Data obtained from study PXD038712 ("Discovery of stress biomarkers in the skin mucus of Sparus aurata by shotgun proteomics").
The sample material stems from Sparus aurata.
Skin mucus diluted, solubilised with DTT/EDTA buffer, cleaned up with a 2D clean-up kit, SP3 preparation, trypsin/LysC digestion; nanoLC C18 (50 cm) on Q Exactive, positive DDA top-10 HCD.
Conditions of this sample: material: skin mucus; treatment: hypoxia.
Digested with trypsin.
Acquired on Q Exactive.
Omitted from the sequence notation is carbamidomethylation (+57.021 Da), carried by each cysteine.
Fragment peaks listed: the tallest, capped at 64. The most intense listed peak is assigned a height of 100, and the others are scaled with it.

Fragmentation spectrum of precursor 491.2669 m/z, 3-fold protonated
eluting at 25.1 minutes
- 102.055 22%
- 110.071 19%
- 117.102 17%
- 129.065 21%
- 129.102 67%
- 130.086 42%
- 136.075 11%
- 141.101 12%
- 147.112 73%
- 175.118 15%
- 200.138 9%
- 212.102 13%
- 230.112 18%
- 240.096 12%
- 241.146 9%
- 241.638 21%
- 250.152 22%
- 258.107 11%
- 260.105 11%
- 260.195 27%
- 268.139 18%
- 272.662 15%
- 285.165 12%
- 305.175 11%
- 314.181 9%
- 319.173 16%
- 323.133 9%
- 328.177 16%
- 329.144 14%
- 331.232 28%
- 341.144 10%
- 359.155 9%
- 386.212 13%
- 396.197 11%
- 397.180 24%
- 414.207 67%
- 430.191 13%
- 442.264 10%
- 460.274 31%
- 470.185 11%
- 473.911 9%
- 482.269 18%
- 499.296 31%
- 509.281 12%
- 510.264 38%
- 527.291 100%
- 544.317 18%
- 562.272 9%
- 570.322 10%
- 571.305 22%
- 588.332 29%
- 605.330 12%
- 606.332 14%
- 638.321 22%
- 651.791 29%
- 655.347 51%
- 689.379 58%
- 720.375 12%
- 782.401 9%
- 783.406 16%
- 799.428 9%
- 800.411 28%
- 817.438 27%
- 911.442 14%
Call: QREIQQTQEALK, very high, 99%
Modifications: none
Share of listed intensity explained: 74%
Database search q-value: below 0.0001
Neutral mass: 1470.779 Da
Fragment assignments: 147.112 y1 +K, 260.195 y2 +L, 331.232 y3 +A, 460.274 y4 +E, 588.332 y5 +Q, 689.379 y6 +T, 817.438 y7 +Q, 285.165 b2 +QR, 414.207 b3 +E, 527.291 b4 +I, 655.347 b5 +Q, 328.177 b5^2, 783.406 b6 +Q, 129.102 y1-H2O, 130.086 y1-NH3, 442.264 y4-H2O, 570.322 y5-H2O, 571.305 y5-NH3, 799.428 y7-H2O, 800.411 y7-NH3, 268.139 b2-NH3, 396.197 b3-H2O, 397.180 b3-NH3, 509.281 b4-H2O, 510.264 b4-NH3, 638.321 b5-NH3, 319.173 b5-H2O^2, 562.272 b9-H2O^2, 386.212 a3, 499.296 a4, 212.102 int(QT-H2O), 230.112 int(QT), 240.096 int(QE-H2O), 258.107 int(QE), 329.144 int(QEA), 341.144 int(TQE-H2O), 359.155 int(TQE), 430.191 int(TQEA), 102.055 imm. E